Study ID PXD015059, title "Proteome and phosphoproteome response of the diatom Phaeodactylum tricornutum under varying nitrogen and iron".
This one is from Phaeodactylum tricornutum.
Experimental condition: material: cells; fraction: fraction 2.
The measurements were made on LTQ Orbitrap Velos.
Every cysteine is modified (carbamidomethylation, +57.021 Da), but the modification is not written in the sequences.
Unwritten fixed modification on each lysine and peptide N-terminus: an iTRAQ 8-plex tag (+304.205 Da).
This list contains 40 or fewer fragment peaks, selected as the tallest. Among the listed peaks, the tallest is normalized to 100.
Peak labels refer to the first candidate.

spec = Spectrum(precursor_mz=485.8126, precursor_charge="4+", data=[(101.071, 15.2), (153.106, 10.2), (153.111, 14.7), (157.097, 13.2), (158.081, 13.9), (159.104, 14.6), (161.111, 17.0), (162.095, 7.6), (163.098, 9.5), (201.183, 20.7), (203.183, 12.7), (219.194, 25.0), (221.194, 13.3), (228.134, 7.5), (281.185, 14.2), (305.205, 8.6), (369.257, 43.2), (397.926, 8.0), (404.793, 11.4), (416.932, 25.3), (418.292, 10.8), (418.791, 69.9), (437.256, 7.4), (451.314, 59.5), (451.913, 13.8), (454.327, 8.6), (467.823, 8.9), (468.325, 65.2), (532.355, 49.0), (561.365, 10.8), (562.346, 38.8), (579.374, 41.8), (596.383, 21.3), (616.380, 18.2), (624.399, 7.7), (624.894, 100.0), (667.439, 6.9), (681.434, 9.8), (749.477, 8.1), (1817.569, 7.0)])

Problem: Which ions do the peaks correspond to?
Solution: 101.07: imm Q, 228.13: int(VQ), 369.26: b1++, 418.79: b2++, 451.31: y1, 468.33: b3++, 532.36: b4++, 561.37: y2-H2O, 562.35: y2-NH3, 579.37: y2, 596.38: b5++, 616.38: b6-NH3++, 624.89: b6++, 681.43: b7++, 749.48: y4

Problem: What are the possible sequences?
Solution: KVVQQGLQK, almost certain, 99%

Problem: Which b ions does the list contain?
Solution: b1, b2, b3, b4, b5, b6 and b7.

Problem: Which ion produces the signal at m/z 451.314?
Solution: The peak at m/z 451.314 is y1: the last residue (K), charge 1+.

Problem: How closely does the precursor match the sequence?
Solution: The m/z calculates to 485.8159, so the error is -6.9 ppm.

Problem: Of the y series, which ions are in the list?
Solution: y1, y2 and y4.